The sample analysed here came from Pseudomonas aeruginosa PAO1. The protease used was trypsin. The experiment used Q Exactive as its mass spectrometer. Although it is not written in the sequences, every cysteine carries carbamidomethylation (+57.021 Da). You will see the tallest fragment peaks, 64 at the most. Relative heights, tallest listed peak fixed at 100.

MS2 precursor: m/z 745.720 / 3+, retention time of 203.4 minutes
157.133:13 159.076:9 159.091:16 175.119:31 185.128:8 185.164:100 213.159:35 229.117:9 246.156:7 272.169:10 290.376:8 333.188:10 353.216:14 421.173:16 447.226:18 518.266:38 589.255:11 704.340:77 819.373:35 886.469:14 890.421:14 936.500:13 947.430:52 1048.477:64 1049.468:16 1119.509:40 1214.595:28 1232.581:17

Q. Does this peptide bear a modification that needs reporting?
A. No reportable modification.

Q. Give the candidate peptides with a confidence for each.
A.
1. IVSAFDIASVLATGADWANSAR (very high, 99%)

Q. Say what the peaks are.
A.
ion	m/z
a_2	185.164
y_6	704.340
y_10	1048.477
y_9	947.430
y_11	1119.509
y_5	518.266
y_7	819.373
b_2	213.159
y_1	175.119
y_12-H2O	1214.595
y_4	447.226
y_12	1232.581
imm(W)	159.091
int(SAFD)	421.173
y_8	890.421
b_4-H2O	353.216
b_9-H2O	886.469
int(IA-CO)	157.133
y_3	333.188
int(DI)	229.117
int(SA)	159.076
int(IA)	185.128
y_2	246.156

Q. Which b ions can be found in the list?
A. b2.

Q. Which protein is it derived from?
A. Glutamate synthase domain-containing protein (PA3602, Q9HY24), residues 391 to 412.

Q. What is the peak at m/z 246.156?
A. At m/z 246.156: y_2, corresponding to the last 2 residues (AR), charge 1+.

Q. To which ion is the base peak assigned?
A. The peak at m/z 185.164 is the ion a_2, which here means the first 2 residues (IV), charge 1+, minus CO.